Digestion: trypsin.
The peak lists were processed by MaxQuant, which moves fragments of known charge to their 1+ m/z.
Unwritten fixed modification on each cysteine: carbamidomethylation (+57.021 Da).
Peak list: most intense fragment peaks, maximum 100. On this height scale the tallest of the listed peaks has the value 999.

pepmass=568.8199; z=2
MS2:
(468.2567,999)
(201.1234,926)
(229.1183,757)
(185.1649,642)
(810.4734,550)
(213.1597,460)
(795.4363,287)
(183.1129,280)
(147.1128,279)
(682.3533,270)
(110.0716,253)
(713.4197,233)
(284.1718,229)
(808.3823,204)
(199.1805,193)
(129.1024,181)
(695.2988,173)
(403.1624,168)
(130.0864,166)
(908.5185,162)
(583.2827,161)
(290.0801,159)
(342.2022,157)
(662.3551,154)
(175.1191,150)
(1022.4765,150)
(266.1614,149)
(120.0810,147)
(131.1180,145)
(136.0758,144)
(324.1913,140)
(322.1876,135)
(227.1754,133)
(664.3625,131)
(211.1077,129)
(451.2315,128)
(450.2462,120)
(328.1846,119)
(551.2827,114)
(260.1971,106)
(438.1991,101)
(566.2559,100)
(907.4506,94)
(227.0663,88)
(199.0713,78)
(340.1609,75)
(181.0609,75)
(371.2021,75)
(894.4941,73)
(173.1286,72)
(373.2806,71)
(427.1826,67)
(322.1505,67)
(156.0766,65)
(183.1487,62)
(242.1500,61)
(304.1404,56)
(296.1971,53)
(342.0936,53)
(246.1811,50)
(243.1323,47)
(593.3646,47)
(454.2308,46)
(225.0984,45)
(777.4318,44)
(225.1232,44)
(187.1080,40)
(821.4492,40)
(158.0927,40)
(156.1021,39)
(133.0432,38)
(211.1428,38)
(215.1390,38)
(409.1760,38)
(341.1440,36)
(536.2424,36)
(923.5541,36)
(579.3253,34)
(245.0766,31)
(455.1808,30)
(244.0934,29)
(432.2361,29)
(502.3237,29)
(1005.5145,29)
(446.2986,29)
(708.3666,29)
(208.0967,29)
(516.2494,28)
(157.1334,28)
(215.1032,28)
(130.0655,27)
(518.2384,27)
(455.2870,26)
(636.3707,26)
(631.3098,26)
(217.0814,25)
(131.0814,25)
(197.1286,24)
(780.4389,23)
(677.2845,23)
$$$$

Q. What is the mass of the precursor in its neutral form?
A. 1135.625 Da, the result of (m/z minus 1.00728) times 2.

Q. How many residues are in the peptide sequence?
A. 10 residues in total.

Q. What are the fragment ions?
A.
y1 +K 147.1128
y2 +H 284.1718
y3 +S 371.2021
y4 +P 468.2567
y5 +D 583.2827
y6 +V 682.3533
y7 +L 795.4363
y8 +I 908.5185
b2 +EV 229.1183
b3 +I 342.2022
b4 +L 455.2870
y1-H2O 129.1024
y1-NH3 130.0864
y2-H2O 266.1614
y4-H2O 450.2462
y4-NH3 451.2315
y5-NH3 566.2559
y7-H2O 777.4318
b2-H2O 211.1077
b3-H2O 324.1913
a2 201.1234
int(VI-CO) 185.1649
int(VD-CO) 187.1080
int(IL-CO) 199.1805
int(VI) 213.1597
int(VD) 215.1032
int(SH) 225.0984
int(IL) 227.1754
int(PSH-H2O) 304.1404
int(PSH) 322.1505
int(LVD) 328.1846
imm(H) 110.0716

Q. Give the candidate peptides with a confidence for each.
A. EVILVDPSHK (near certain)

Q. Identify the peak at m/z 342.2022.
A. m/z: 342.2022 | Ion: b3 | Description: the first 3 residues (EVI), charge 1+

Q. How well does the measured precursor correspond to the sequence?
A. That is an error of +1.3 ppm, since the calculated m/z is 568.8191.

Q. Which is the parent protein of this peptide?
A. Ribosomal protein L15 (LOC118269625, Q8I9V9, Spodoptera frugiperda), residues 131 to 140.

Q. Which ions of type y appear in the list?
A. y1, y2, y3, y4, y5, y6, y7 and y8.